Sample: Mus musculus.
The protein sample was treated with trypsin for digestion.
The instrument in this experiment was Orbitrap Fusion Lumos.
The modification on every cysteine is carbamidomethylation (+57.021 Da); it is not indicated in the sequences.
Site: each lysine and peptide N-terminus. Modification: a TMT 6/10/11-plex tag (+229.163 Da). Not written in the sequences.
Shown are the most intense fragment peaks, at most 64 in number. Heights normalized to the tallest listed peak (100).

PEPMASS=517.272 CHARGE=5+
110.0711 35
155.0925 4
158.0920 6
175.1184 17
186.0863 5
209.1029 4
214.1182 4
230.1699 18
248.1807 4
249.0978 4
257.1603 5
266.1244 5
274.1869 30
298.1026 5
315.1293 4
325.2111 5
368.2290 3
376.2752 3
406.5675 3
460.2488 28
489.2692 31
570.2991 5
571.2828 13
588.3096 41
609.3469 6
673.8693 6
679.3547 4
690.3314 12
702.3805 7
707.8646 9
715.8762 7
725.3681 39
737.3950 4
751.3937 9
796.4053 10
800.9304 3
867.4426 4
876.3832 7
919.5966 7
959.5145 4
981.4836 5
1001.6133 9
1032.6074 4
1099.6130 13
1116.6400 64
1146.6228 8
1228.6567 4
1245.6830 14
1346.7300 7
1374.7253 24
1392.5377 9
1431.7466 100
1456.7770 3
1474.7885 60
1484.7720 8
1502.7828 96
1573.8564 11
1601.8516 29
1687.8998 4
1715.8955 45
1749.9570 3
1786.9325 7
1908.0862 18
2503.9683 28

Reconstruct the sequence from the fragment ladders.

Neutral precursor mass: 2581.324 Da, from m/z 517.272 at charge 5+.

y ions: C-terminus first, starting mass water plus a proton (19.018):
y1 175.1184: +156.1006 = R
y2 274.1869: +99.0685 = V
y? 460.2488: +186.0619 = a gap that fits W, or A + D, or E + G (order open)
y? 588.3096: +128.0608 = Q
y? 725.3681: +137.0585 = H
y? 796.4053: +71.0372 = A
y? 867.4426: +71.0373 = A
y? 981.4836: +114.0410 = N
Subtract the last y ion from the whole peptide (MH+): 1600.85 = residues not identified by this step

Reading from the N-terminal end, the b series starts at a proton (1.007):
b? 1001.6133: +1000.6060 = residues not identified by this step
b? 1116.6400: +115.0267 = D
b? 1245.6830: +129.0430 = E
b? 1374.7253: +129.0423 = E
b? 1431.7466: +57.0213 = G
b? 1502.7828: +71.0362 = A
b? 1601.8516: +99.0688 = V
b? 1715.8955: +114.0439 = N
b? 1786.9325: +71.0370 = A

What the steps support is [gap 1000.6060]DEEGAVNAAHQ[gap 186.0619]VR; they leave the rest open.

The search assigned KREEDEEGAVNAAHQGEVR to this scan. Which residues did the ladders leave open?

(tmt)-K(tmt)REE weighs 1000.607, for the gap of 1000.6060.
GE weighs 186.064, for the gap of 186.0619.
Whole peptide: calculated 2581.325 Da, measured 2581.324.

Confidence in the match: almost certain, 99%
Peak identities: 110.0711 is Imm-H | 158.0920 is y1-NH3 | 175.1184 is y1 | 186.0863 is int NA | 209.1029 is int AH | 214.1182 is int VN | 230.1699 is intact tag | 257.1603 is y2-NH3 | 266.1244 is int HQ | 274.1869 is y2 | 315.1293 is int QGE | 460.2488 is y4 | 570.2991 is y5-H2O | 571.2828 is y5-NH3 | 588.3096 is y5 | 679.3547 is b7-NH3(2+) | 707.8646 is b8-NH3(2+) | 725.3681 is y6 | 796.4053 is y7 | 867.4426 is y8 | 981.4836 is y9 | 1001.6133 is b4 | 1099.6130 is b5-NH3 | 1116.6400 is b5 | 1228.6567 is b6-NH3 | 1245.6830 is b6 | 1346.7300 is a7 | 1374.7253 is b7 | 1431.7466 is b8 | 1474.7885 is a9 | 1484.7720 is b9-H2O | 1502.7828 is b9 | 1573.8564 is a10 | 1601.8516 is b10 | 1687.8998 is a11 | 1715.8955 is b11 | 1786.9325 is b12